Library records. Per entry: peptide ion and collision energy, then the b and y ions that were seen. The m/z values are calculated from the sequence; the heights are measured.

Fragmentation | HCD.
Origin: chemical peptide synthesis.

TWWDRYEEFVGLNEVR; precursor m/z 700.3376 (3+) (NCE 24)
274.187[0.02] y2,
288.134[0.23] b2,
344.193[0.02] y6++,
393.727[0.11] y7++,
403.230[0.02] y3,
467.261[0.02] y8++,
517.273[0.21] y4,
519.227[0.05] b7++,
583.749[0.17] b8++,
630.357[0.13] y5,
657.283[0.37] b9++,
687.378[1.00] y6,
706.817[0.14] b10++,
735.328[0.10] b11++,
755.886[0.01] y12++,
786.447[0.22] y7,
813.400[0.06] y13++,
906.439[0.71] y14++,
933.515[0.06] y8,
1037.448[0.01] b7,
1062.558[0.04] y9,
1166.490[0.16] b8,
1313.559[0.20] b9,
1412.627[0.01] b10,
1469.648[0.01] b11

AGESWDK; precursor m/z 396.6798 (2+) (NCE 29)
129.066[0.44] b2,
147.113[0.25] y1,
258.108[0.05] b3,
262.140[0.60] y2,
448.219[0.27] y3,
535.251[0.74] y4,
664.294[0.35] y5,
721.315[1.00] y6

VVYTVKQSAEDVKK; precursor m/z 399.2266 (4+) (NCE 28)
147.113[0.29] y1,
187.642[0.20] y3++,
199.144[0.36] b2,
245.155[0.04] y4++,
275.208[0.28] y2,
309.676[0.04] y5++,
345.195[0.07] y6++,
362.207[0.02] b3,
374.276[0.23] y3,
377.884[0.22] y10+++,
388.711[0.05] y7++,
411.566[0.08] y11+++,
452.740[0.04] y8++,
463.255[0.01] b4,
465.921[0.43] y12+++,
489.303[0.21] y4,
498.944[0.05] y13+++,
516.788[0.56] y9++,
566.322[0.45] y10++,
616.846[1.00] y11++,
618.346[0.31] y5,
689.383[0.21] y6,
698.378[0.32] y12++,
776.415[0.18] y7,
904.473[0.17] y8,
1032.568[0.08] y9

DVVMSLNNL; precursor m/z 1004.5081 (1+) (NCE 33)
215.103[0.58] b2,
246.145[0.10] y2,
314.171[1.00] b3,
360.188[0.09] y3,
445.212[0.18] b4,
473.272[0.02] y4,
532.244[0.26] b5,
645.328[0.02] b6

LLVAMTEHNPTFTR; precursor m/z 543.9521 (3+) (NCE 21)
227.175[0.23] b2,
326.244[0.04] b3,
397.281[0.01] b4,
551.767[0.04] y9++,
617.288[0.11] y10++,
621.336[0.02] y5,
652.806[0.35] y11++,
702.340[1.00] y12++,
758.882[0.09] y13++

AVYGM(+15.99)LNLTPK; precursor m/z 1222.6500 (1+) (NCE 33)
244.166[0.92] y2,
334.176[0.26] b3,
345.213[0.52] y3,
391.198[0.54] b4,
538.233[0.71] b5,
572.340[1.00] y5,
651.317[0.61] b6,
685.424[0.55] y6,
765.360[0.78] b7,
878.444[0.82] b8,
979.492[0.41] b9,
1052.544[0.33] y9